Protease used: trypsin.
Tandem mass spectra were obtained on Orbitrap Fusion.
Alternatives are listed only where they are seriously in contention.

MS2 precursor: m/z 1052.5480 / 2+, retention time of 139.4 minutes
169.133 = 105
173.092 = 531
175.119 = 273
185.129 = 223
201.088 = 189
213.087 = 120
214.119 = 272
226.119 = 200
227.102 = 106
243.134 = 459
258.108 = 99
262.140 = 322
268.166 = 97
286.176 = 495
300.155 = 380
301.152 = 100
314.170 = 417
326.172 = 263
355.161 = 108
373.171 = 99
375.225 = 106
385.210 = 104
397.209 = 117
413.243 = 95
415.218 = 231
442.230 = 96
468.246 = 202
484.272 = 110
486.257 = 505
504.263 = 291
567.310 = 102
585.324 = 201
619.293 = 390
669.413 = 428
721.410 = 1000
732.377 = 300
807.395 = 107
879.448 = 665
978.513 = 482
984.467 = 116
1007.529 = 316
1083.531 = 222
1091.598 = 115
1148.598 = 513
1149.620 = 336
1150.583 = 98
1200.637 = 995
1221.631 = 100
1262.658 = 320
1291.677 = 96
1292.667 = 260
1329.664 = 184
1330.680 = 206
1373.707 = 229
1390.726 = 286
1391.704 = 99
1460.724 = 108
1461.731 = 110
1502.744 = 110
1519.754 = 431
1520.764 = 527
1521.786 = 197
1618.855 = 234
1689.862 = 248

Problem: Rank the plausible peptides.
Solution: TALEAVEQNGIVFLDEIDK
Match confidence: very high

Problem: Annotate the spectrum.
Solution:
ion	m/z
y2	262.140
y3	375.225
y4	504.263
y5	619.293
y6	732.377
y7	879.448
y8	978.513
y9	1091.598
y10	1148.598
y11	1262.658
y12	1390.726
y13	1519.754
y14	1618.855
y15	1689.862
b2	173.092
b3	286.176
b4	415.218
b5	486.257
b6	585.324
y12-NH3	1373.707
y13-NH3	1502.744
b3-H2O	268.166
b4-H2O	397.209
b5-H2O	468.246
b6-H2O	567.310
internal AL	185.129
internal EA	201.088
internal LE	243.134
internal EQ	258.108
internal EAV	300.155
internal ALE	314.170
internal ALEA	385.210
y13+i	1520.764

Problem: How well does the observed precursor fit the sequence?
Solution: Calculated m/z: 1052.5441; error: +3.7 ppm.

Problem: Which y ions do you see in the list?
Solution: y2, y3, y4, y5, y6, y7, y8, y9, y10, y11, y12, y13, y14 and y15.

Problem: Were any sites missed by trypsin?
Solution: There are none.

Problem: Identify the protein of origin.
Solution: ATP-dependent protease ATPase subunit HslU (hslU, Q5LLP0, Ruegeria pomeroyi), residues 234 to 252.